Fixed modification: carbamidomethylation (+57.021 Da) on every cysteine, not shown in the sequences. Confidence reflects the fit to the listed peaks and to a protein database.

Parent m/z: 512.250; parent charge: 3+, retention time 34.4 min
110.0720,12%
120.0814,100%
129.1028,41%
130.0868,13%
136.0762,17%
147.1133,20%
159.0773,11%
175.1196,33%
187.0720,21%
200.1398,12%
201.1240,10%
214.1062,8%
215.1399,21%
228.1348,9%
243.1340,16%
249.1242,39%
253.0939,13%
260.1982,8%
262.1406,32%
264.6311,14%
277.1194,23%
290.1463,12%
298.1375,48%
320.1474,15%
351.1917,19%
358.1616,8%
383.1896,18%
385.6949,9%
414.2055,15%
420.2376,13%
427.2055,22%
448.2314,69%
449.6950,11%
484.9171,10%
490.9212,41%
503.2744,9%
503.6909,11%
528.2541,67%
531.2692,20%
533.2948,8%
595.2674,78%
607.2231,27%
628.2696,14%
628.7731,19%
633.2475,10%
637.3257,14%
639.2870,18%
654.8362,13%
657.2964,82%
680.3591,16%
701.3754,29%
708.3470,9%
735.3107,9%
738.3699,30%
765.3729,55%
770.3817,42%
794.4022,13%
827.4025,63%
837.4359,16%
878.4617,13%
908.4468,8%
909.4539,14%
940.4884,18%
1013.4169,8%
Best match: RGSFM[+15.9949]LGLETHDR - 0.99
Modifications: oxidation on M5
Chemical formula: C64H103N21O21S
Matched intensity: 65%
Backbone bonds with an ion: 9 of 12
Taxon: Homo sapiens
Measured neutral mass: 1533.728 Da
Order not fixed by the main ion series: R1-F4
Fragment annotation: imm F 120.0814; y5 657.2964; b5 595.2674; b4 448.2314; y4 528.2541; y7 827.4025; b7 765.3729; b5^2 298.1375; y6 770.3817; precursor-CH4SO^3 490.9212; y1 175.1196; b7-CH4SO 701.3754; y3 427.2055; internal LE-CO 215.1399; b5-CH4SO 531.2692; b7^2 383.1896; y5-H2O 639.2870; y8 940.4884; internal LE 243.1340; a6 680.3591; y5-H2O^2 320.1474; y7^2 414.2055; y4^2 264.6311; b8 878.4617; internal HD 253.0939; a4 420.2376; imm H 110.0720; y2 290.1463; b6 708.3470; y6^2 385.6949; y3^2 214.1062

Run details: Origin (species): Homo sapiens. Fragmentation = HCD.